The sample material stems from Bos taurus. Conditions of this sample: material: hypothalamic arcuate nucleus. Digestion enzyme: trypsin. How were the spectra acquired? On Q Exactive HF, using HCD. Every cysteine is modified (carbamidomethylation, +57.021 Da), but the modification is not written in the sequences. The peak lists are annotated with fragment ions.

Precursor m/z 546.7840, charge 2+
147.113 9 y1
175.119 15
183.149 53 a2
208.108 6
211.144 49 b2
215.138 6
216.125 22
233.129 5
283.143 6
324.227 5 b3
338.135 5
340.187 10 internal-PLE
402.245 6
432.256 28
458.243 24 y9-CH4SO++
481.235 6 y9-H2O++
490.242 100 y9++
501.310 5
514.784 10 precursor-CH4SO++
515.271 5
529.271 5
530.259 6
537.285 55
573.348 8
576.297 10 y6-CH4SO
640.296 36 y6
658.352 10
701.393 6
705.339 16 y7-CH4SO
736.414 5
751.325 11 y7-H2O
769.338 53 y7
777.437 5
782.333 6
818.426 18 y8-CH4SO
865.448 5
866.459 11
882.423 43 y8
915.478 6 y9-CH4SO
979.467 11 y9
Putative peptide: LPLEGSTM[+15.9949]TK (confidence 0.99)
Theoretical neutral mass: 1091.5533 Da
Precursor mass error: +0.2 ppm
Matched intensity: 67%
Backbone bonds with an ion: 5 of 9
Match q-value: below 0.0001
Organism: Bos taurus
Observed mass: 1091.553 Da